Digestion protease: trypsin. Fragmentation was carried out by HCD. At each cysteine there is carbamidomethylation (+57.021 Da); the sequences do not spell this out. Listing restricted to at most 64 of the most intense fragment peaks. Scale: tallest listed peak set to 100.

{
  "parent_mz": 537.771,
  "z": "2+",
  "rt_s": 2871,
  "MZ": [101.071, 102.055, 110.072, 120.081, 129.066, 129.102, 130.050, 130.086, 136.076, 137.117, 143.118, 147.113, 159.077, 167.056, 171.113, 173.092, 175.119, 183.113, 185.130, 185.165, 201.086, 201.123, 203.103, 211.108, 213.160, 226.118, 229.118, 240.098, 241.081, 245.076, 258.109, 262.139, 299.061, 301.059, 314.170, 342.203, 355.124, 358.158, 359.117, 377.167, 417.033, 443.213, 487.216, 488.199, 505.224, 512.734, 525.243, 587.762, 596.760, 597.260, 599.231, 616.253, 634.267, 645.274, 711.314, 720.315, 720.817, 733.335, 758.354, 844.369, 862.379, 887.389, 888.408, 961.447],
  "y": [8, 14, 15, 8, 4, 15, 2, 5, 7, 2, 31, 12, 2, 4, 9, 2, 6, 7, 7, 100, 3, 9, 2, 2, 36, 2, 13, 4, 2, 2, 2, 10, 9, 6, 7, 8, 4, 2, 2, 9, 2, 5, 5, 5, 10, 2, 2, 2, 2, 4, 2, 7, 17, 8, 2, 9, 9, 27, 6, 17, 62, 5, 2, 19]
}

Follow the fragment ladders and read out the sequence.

Precursor neutral mass is 1073.527 Da (m/z 537.771, charge state 2+).

We read the y series from the C-terminus, starting from water plus a proton (19.018):
y1 147.113: +128.095 = K
y2 262.139: +115.026 = a mass that would fit D
y3 377.167: +115.028 = D
y4 505.224: +128.057 = Q
y5 634.267: +129.043 = E
y6 733.335: +99.068 = V
y7 862.379: +129.044 = E
y8 961.447: +99.068 = V
The whole peptide (MH+) lies 113.09 above the last y ion, matching L/I

b ions, from the N-terminus, starting at a proton (1.007):
b2 213.160: +212.153 = perhaps L/I + V (order unknown)
b3 342.203: +129.043 = E

So far the sequence reads LVEVEQD{115.026}K, with masses in place of the unread parts. L is written for L/I.

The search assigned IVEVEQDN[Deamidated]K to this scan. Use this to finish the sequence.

The gap of 115.026 is N[Deamidated], calculated 115.027.
Calculated mass 1073.524 Da; observed 1073.527 Da.

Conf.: firm, 99%
Ions assigned:
101.071	imm(Q)
102.055	imm(E)
129.102	y1-H2O
130.086	y1-NH3
147.113	y1
185.165	a2
201.123	internal-VE-CO
211.108	internal-VE-H2O
213.160	b2
229.118	internal-VE
240.098	internal-EQ-H2O
258.109	internal-EQ
262.139	y2
342.203	b3
358.158	internal-EVE
359.117	internal-QDN[Deamidated]
377.167	y3
487.216	y4-H2O
488.199	y4-NH3
505.224	y4
616.253	y5-H2O
634.267	y5
733.335	y6
844.369	y7-H2O
862.379	y7
961.447	y8